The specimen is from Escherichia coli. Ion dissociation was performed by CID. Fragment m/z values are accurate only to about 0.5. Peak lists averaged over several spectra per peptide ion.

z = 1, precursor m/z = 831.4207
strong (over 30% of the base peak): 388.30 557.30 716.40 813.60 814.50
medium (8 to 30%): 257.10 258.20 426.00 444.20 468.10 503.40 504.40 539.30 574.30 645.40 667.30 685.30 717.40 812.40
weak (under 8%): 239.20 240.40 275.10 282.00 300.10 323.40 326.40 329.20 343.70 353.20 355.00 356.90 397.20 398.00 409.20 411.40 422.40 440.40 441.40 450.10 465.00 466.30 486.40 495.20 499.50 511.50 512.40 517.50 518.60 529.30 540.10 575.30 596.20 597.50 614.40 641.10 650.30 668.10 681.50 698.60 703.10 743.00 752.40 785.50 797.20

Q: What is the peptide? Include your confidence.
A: DAAADLQK, very strong

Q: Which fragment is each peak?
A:
257.10,y2-18
258.20,y2-17 or b3
388.30,y3
444.20,b5
503.40,y4
504.40,y4 isotope
539.30,b6-18
557.30,b6
574.30,y5
575.30,y5 isotope
645.40,y6
667.30,b7-18
685.30,b7
716.40,y7
717.40,y7 isotope
814.50,p-17

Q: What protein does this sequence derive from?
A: Probable pyruvate-flavodoxin oxidoreductase (ydbK, P52647), residues 1149 to 1156.

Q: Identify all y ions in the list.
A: y3, y4, y5, y6 and y7.